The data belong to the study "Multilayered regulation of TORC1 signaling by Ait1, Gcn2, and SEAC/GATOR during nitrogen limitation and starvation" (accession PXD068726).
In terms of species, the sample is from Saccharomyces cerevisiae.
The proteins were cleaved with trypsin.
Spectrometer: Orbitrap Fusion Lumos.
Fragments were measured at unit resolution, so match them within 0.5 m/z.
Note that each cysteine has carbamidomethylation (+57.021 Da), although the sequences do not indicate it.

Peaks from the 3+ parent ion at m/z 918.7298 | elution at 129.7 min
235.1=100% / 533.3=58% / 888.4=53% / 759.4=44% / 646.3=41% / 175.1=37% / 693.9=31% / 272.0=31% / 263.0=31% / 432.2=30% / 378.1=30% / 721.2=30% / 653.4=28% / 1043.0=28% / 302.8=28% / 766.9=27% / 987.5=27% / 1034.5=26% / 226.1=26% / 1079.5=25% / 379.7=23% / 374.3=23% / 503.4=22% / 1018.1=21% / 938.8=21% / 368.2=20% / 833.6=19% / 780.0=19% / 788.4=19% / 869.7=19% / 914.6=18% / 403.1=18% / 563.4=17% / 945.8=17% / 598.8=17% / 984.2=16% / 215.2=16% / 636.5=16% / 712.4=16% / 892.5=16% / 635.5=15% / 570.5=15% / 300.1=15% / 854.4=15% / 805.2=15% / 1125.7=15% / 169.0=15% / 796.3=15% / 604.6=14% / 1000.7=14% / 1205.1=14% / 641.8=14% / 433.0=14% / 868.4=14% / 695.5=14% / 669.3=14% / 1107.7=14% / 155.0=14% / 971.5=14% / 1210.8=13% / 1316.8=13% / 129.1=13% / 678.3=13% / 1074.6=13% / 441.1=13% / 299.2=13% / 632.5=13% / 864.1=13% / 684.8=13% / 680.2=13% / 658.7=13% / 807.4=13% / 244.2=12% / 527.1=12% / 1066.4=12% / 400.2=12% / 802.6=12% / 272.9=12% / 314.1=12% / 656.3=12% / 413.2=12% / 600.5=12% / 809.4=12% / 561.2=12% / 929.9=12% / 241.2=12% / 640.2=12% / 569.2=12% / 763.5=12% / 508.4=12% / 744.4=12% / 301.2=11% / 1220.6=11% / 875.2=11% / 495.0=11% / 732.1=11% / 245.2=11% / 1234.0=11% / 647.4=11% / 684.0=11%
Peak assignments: y1 = 175.1, y3 = 432.2, y4 = 533.3, y5 = 646.3, y6 = 759.4, y7 = 888.4, b2 = 263.0, b3 = 378.1, b5 = 640.2, a2 = 235.1, y5 isotope = 647.4
Leading candidate: DFDFDKPM[Oxidation]TLNDS[Phospho]DEELLTEQR
Probability: 0.65
Other candidates: DFDFDKPM[Oxidation]T[Phospho]LNDSDEELLTEQR (confidence 0.30)
The doubt is over which residue is modified.
From protein: 60S ribosome subunit biogenesis protein NOP8 (NOP8, Q08287)
Location: 256-277
Taxon: Saccharomyces cerevisiae
Precursor neutral mass: 2753.168 Da